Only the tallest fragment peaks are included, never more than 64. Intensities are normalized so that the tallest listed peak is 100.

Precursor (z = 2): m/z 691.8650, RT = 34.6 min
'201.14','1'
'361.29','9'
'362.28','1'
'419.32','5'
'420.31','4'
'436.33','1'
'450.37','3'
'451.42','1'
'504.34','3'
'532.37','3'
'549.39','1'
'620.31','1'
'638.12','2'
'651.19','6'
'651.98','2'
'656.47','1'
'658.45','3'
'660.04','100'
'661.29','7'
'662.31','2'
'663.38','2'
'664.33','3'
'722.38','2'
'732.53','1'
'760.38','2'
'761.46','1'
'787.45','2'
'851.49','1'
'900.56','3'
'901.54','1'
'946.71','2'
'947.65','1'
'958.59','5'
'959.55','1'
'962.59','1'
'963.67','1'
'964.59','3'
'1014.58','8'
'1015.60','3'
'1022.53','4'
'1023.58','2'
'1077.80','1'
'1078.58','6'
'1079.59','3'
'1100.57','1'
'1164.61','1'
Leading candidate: [iTRAQ8plex]-NLEVM[Oxidation]DSVR
Reliability: 90%
Mods: an iTRAQ 8-plex tag on the N-terminus and oxidation on M5 | Chemical formula: C50[13C]7H99N16[15N]O20S | Calculated monoisotopic mass: 1381.7178 Da | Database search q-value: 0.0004 | Source protein: Protein Wnt-4 (Wnt4, Q9QXQ5) | Location: 60-68 | Observed mass: 1381.715 Da
Marked peaks: {"y3": 361.29, "y8": 964.59, "b1": 419.32, "b2": 532.37, "b3": 661.29, "b4": 760.38, "b6": 1022.53, "a2": 504.34, "y3 M+1": 362.28, "b3 M+1": 662.31, "b4 M+1": 761.46, "b6 M+1": 1023.58}

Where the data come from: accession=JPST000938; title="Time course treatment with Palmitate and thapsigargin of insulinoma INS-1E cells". The biological material was derived from Rattus rattus. Experimental condition: material: INS-1E insulinoma cells; strain: INS-1E. The protease used was trypsin. For these measurements the instrument was LTQ Orbitrap Velos and fragmentation was done by CID. Fragment tolerance: 0.5 m/z.